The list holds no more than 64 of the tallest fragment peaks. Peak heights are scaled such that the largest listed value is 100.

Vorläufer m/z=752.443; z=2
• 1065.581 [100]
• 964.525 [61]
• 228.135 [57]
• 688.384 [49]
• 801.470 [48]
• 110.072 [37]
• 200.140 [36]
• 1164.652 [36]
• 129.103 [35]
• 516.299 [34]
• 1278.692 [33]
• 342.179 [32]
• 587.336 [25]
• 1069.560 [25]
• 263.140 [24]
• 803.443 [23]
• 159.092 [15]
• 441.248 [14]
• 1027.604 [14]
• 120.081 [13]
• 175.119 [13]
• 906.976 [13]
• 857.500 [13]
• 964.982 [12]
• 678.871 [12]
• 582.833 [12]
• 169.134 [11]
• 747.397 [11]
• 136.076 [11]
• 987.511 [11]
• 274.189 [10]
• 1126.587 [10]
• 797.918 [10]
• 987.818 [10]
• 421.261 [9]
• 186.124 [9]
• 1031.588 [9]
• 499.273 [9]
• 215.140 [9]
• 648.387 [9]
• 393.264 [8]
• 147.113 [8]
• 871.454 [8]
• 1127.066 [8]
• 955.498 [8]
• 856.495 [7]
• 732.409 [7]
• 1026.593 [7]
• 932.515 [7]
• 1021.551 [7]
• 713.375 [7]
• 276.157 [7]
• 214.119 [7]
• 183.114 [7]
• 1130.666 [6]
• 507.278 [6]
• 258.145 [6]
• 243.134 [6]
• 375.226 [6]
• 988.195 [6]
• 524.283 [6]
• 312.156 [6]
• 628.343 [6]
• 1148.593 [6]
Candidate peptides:
1. LNLHGLPWVVVEK (prob. 0.99)
Mods: none
Share of listed intensity explained: 22%
Backbone bonds with an ion: 6 of 12
Protein match: Saccharopine dehydrogenase (lys1, Q72F00)
Protein positions: 384-396
Identified fragments:
- y1+, 147.113
- y2+, 276.157
- y3+, 375.226
- y7+, 856.495
- y9+, 1026.593
- b2+, 228.135
- b6+, 648.387
- y1-H2O+, 129.103
- y2-H2O+, 258.145
- b9-NH3++, 507.278
- a2+, 200.140
- H immonium, 110.072
- W immonium, 159.092

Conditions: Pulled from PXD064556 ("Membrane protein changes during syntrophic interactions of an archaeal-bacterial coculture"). The study covers Nitratidesulfovibrio vulgaris str. Hildenborough and Methanococcus maripaludis S2. Conditions of this sample: material: whole cells; medium: CCMA medium, anaerobic, 37 °C; time: stationary phase. The sample was digested using trypsin. Instrument: Orbitrap Exploris 480; fragmentation: HCD.